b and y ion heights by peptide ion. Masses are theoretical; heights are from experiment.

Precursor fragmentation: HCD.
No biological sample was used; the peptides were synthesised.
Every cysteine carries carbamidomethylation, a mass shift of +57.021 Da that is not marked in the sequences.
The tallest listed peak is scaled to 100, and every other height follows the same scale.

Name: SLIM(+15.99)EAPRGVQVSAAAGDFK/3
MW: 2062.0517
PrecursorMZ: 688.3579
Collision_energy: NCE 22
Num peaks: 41
147.113 2 y1
201.123 32 b2
294.181 13 y2
314.207 22 b3
383.690 1 y8^2+
409.208 1 y3
433.224 1 y9^2+
457.742 1 b8^2+
461.243 14 b4
466.230 5 y4
486.253 3 b9^2+
497.254 3 y10^2+
535.787 6 b10^2+
537.267 7 y5
590.285 9 b5
599.816 22 b11^2+
608.304 12 y6
649.350 17 b12^2+
653.349 3 y13^2+
661.323 13 b6
679.341 14 y7
692.866 8 b13^2+
701.875 53 y14^2+
728.385 3 b14^2+
737.394 36 y15^2+
758.375 1 b7
763.903 4 b15^2+
766.373 26 y8
799.422 3 b16^2+
801.915 58 y16^2+
827.933 1 b17^2+
865.441 13 y9
875.433 100 y17^2+
885.446 4 b18^2+
931.975 34 y18^2+
971.498 1 b9
993.500 8 y10
1070.566 4 b10
1149.590 1 y12
1198.625 2 b11
1297.693 1 b12

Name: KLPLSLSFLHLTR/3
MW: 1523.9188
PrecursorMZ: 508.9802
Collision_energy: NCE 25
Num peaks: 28
175.119 1 y1
242.186 10 b2
263.658 3 y4^2+
276.167 2 y2
320.200 1 y5^2+
370.239 1 b7^2+
389.251 4 y3
393.735 1 y6^2+
437.251 1 y7^2+
493.793 1 y8^2+
526.310 7 y4
537.309 10 y9^2+
539.355 1 b5
568.845 1 b10^2+
593.851 5 y10^2+
625.387 1 b11^2+
639.394 3 y5
642.377 100 y11^2+
652.439 1 b6
698.919 13 y12^2+
739.471 1 b7
786.462 2 y6
873.494 5 y7
886.540 2 b8
986.578 1 y8
999.624 1 b9
1073.610 5 y9
1186.694 1 y10

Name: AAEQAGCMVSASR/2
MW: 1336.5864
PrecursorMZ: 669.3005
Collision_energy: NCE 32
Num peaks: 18
143.081 25 b2
175.119 9 y1
262.151 8 y2
272.124 14 b3
333.188 8 y3
400.183 11 b4
405.683 2 y7^2+
420.220 42 y4
471.220 9 b5
519.289 21 y5
533.742 2 y10^2+
650.329 26 y6
810.360 20 y7
819.312 1 b8
867.381 100 y8
938.418 78 y9
1066.477 19 y10
1195.519 6 y11

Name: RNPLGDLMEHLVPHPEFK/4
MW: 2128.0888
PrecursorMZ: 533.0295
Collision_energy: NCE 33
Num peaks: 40
147.113 30 y1
260.642 37 y4^2+
271.151 100 b2
294.181 42 y2
327.172 6 b6^2+
368.204 11 b3
368.538 16 y9^3+
377.698 13 y6^2+
411.552 3 y10^3+
423.224 4 y3
455.232 13 y11^3+
481.288 7 b4
492.927 19 y12^3+
513.755 4 b9^2+
520.277 97 y4
537.280 10 b14^3+
538.310 7 b5
552.303 28 y9^2+
582.285 54 b10^2+
612.646 18 b16^3+
616.825 8 y10^2+
638.827 43 b11^2+
653.337 100 b6
657.336 7 y5
661.668 4 b17^3+
682.345 17 y11^2+
688.361 51 b12^2+
736.888 5 b13^2+
738.887 11 y12^2+
754.388 47 y6
766.421 37 b7
796.401 11 y13^2+
805.417 13 b14^2+
824.911 25 y14^2+
853.457 21 y7
881.453 5 y15^2+
897.461 16 b8
966.541 11 y8
1026.504 15 b9
1375.715 4 b12

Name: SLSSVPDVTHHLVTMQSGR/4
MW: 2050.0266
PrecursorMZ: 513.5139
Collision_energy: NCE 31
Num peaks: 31
175.119 5 y1
201.123 31 b2
224.119 1 y4^2+
232.140 3 y2
288.155 3 b3
289.639 2 y5^2+
319.172 13 y3
340.163 2 y6^2+
375.187 1 b4
447.231 22 y4
474.256 2 b5
514.769 7 y9^2+
526.600 41 y14^3+
559.623 2 y15^3+
571.309 2 b6
578.271 11 y5
583.298 12 y10^2+
633.822 8 y11^2+
637.330 2 b12^2+
679.319 24 y6
683.356 12 y12^2+
737.388 2 b14^2+
740.870 13 y13^2+
778.388 13 y7
789.396 100 y14^2+
838.930 4 y15^2+
882.446 1 y16^2+
891.472 12 y8
982.505 4 y18^2+
1028.531 11 y9
1165.589 2 y10

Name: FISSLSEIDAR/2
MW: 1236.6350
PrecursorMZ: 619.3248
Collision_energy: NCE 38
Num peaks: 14
175.119 19 y1
246.156 100 y2
261.160 21 b2
348.192 4 b3
361.183 6 y3
435.224 1 b4
474.267 11 y4
603.310 11 y5
635.340 1 b6
690.342 35 y6
803.426 11 y7
890.458 16 y8
977.490 79 y9
1090.574 3 y10

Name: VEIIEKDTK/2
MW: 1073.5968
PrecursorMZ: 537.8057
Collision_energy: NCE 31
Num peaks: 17
147.113 11 y1
229.118 100 b2
248.160 72 y2
342.202 29 b3
363.187 10 y3
367.208 1 y6^2+
423.750 27 y7^2+
455.286 5 b4
488.271 14 y8^2+
491.282 17 y4
584.329 3 b5
620.325 41 y5
712.424 1 b6
733.409 76 y6
827.451 31 b7
846.493 90 y7
975.536 24 y8

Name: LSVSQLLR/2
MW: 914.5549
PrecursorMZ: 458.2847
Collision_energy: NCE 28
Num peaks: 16
175.119 7 y1
201.123 36 b2
265.176 1 y4^2+
288.203 8 y2
300.192 1 b3
308.692 2 y5^2+
358.227 7 y6^2+
387.224 2 b4
401.287 11 y3
401.743 1 y7^2+
515.282 1 b5
529.346 18 y4
616.378 100 y5
628.366 1 b6
715.446 87 y6
802.478 82 y7

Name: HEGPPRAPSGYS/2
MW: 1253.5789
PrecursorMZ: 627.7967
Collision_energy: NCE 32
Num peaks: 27
106.050 1 y1
267.109 72 b2
269.113 3 y2
324.130 8 b3
326.135 1 y3
337.672 1 b6^2+
373.191 1 b7^2+
421.183 1 b4
421.717 1 b8^2+
465.233 2 b9^2+
466.235 2 y9^2+
493.744 6 b10^2+
510.219 4 y5
518.236 1 b5
559.267 1 y11^2+
575.275 14 b11^2+
581.257 2 y6
674.337 2 b6
737.358 2 y7
745.374 3 b7
834.410 5 y8
929.459 1 b9
931.463 20 y9
986.480 5 b10
988.485 100 y10
1117.527 39 y11
1149.544 1 b11

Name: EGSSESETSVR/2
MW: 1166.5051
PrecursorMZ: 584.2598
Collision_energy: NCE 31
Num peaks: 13
175.119 13 y1
187.071 7 b2
274.103 5 b3
274.187 3 y2
361.135 2 b4
361.219 16 y3
462.267 34 y4
591.310 26 y5
678.342 100 y6
807.384 35 y7
894.416 25 y8
981.448 12 y9
1038.470 7 y10

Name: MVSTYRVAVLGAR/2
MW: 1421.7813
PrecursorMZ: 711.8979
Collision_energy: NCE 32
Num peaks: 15
175.119 100 y1
231.116 42 b2
303.178 15 y3
318.148 13 b3
416.262 14 y4
515.330 10 y5
586.367 32 y6
596.844 13 y11^2+
685.436 38 y7
738.360 12 b6
908.466 10 b8
1007.534 27 b9
1120.618 29 b10
1177.640 19 b11
1248.677 34 b12